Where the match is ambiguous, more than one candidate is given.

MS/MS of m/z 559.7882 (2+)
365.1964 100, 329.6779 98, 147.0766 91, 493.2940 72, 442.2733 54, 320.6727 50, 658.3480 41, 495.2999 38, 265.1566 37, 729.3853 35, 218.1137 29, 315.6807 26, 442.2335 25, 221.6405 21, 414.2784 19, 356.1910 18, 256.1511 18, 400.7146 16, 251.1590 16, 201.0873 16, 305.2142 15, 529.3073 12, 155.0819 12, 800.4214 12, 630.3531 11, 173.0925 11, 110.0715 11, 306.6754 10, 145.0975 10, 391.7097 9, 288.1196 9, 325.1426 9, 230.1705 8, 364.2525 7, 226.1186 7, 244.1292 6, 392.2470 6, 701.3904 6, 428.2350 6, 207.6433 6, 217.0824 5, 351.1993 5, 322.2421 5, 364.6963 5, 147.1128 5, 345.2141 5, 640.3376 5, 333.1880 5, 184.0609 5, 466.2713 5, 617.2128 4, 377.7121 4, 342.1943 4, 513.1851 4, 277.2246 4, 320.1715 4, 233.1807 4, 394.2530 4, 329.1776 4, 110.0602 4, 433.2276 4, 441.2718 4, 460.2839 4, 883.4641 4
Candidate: [+304.2071]-HSEAATAQ (confidence 99%)
PTMs: a TMTpro tag on the N-terminus | Elemental formula: C40[13C]7H76N12[15N]2O17 | Precursor mass error: -6.2 ppm | Protein match: Heterogeneous nuclear ribonucleoprotein D0 (HNRNPD, Q14103) | Species: Homo sapiens | Neutral mass: 1117.562 Da
Fragment annotation: H immonium at 110.0715, internal AT-CO at 145.0975, y1 at 147.0766, internal AT-H2O at 155.0819, internal AT at 173.0925, y2-NH3 at 201.0873, internal SE at 217.0824, y2 at 218.1137, internal AAT-H2O at 226.1186, internal AAT at 244.1292, internal SEA at 288.1196, tag ion at 305.2142, b4-H2O++ at 356.1910, b4++ at 365.1964, b5-H2O++ at 391.7097, b5++ at 400.7146, a1 at 414.2784, b6-H2O++ at 442.2335, b1 at 442.2733, b2 at 529.3073, a3 at 630.3531, b3-H2O at 640.3376, b3 at 658.3480, a4 at 701.3904, b4 at 729.3853, b5 at 800.4214, b6-H2O at 883.4641

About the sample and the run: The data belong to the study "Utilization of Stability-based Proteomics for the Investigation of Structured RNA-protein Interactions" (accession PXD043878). Sample from Homo sapiens. Experimental condition: strain: LNCaP; material: nuclear lysate. Digestion protease: trypsin. Spectra were acquired by HCD fragmentation; the instrument was Orbitrap Exploris 480.